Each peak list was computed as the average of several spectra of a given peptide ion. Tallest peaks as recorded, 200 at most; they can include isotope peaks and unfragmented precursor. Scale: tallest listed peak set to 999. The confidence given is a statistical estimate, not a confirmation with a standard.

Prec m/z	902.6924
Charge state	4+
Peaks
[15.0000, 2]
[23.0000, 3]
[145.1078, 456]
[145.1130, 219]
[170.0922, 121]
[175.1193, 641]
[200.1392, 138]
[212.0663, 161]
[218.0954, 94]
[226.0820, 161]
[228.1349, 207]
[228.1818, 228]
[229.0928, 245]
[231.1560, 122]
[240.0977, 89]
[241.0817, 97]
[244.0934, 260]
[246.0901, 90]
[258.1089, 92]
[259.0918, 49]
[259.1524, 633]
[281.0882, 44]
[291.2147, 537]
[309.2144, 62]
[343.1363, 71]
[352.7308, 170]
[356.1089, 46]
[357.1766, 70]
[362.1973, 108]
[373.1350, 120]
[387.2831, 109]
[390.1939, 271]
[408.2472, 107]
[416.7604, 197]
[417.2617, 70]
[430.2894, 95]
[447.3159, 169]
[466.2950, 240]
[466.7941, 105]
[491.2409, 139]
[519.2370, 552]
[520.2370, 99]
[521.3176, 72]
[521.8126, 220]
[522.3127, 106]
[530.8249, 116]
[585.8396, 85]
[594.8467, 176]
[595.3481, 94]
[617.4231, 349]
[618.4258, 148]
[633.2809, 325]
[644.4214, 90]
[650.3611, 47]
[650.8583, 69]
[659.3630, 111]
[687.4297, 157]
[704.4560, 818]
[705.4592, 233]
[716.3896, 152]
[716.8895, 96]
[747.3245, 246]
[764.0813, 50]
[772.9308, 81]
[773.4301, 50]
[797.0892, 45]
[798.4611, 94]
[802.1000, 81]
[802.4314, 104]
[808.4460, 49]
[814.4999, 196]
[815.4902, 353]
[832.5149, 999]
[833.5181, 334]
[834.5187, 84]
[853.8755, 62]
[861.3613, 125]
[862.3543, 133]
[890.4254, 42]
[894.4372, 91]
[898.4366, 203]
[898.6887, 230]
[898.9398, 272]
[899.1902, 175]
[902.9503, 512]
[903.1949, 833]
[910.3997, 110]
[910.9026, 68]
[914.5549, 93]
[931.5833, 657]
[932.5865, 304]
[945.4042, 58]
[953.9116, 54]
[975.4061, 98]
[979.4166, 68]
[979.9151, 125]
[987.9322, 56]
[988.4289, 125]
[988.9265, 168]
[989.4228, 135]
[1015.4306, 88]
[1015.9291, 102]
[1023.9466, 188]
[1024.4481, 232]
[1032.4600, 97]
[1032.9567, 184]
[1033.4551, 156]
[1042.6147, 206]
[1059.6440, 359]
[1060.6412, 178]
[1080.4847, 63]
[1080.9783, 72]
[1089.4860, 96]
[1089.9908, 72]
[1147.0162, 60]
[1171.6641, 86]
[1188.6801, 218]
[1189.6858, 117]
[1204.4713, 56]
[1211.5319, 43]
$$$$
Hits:
1) [iTRAQ4plex]-NMENNNNNDNNK[iTRAQ4plex]NSSALNEEQVQSGIK[iTRAQ4plex]R 99%
Elemental formula: C135[13C]9H239N48[15N]3O55S | Calculated mass: 3606.7406 Da | Explained intensity: 79% | Bond coverage: 21 of 27 | Order not shown by the fragments: N8-D9, N11-S15, G25-I26
Explained peaks: 832.5149 is y6+, 704.4560 is y5+, 931.5833 is y7+, 175.1193 is y1+, 259.1524 is b1+, 519.2370 is b3+, 145.1078 is tag ion, 1059.6440 is y8+, 815.4902 is y6-NH3+, 617.4231 is y4+, 833.5181 is y6+ isotope, 633.2809 is b4+, 932.5865 is y7+ isotope, 898.9398 is precursor-NH3++++ 2nd isotope, 390.1939 is b2+, 244.0934 is int. EN, 747.3245 is b5+, 229.0928 is int. NN, 466.2950 is y7++, 705.4592 is y5+ isotope, 1024.4481 is b16-NH3++ isotope, 898.6887 is precursor-NH3++++ isotope, 521.8126 is y8-NH3++, 1188.6801 is y9+, 228.1349 is int. LN, 1042.6147 is y8-NH3+, 898.4366 is precursor-NH3++++, 416.7604 is y6++, 814.4999 is y6-H2O+, 1023.9466 is b16-NH3++, 1032.9567 is b16++ isotope, 1060.6412 is y8+ isotope, 594.8467 is y9++, 899.1902 is precursor-NH3++++ 3rd isotope, 352.7308 is y5++, 447.3159 is y2+, 988.9265 is b15-NH3++ isotope, 226.0820 is int. EN-H2O, 687.4297 is y5-NH3+, 1033.4551 is b16++ 2nd isotope, 716.3896 is y11++, 618.4258 is y4+ isotope, 491.2409 is a3+, 200.1392 is int. LN-CO, 989.4228 is b15-NH3++ 2nd isotope, 862.3543 is b6+ isotope, 861.3613 is b6+, 988.4289 is b15-NH3++, 231.1560 is a1+, 373.1350 is int. NEE, 1189.6858 is y9+ isotope, 659.3630 is y10++, 362.1973 is a2+, 408.2472 is y6-NH3++, 522.3127 is y8-NH3++ isotope, 466.7941 is y7++ isotope, 802.4314 is y19+++ isotope, 520.2370 is b3+ isotope, 975.4061 is b7+, 241.0817 is int. EE-H2O, 1032.4600 is b16++, 716.8895 is y11++ isotope, 430.2894 is y2-NH3+, 595.3481 is y9++ isotope, 914.5549 is y7-NH3+, 258.1089 is int. EQ, 240.0977 is int. EQ-H2O, 1171.6641 is y9-NH3+, 585.8396 is y9-H2O++, 834.5187 is y6+ 2nd isotope, 772.9308 is y12++, 802.1000 is y19+++, 1080.9783 is b17-NH3++ isotope, 521.3176 is y8-H2O++, 343.1363 is int. NNN, 357.1766 is int. LNE, 417.2617 is y6++ isotope, 650.8583 is y10-NH3++, 1080.4847 is b17-NH3++, 309.2144 is y4++, 987.9322 is b15-H2O++, 1204.4713 is b9+, 773.4301 is y12++ isotope, 764.0813 is y18+++, 808.4460 is y13++, 259.0918 is int. EE, 650.3611 is y10-H2O++

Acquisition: The analysed material came from Plasmodium falciparum. The fragmentation method was HCD.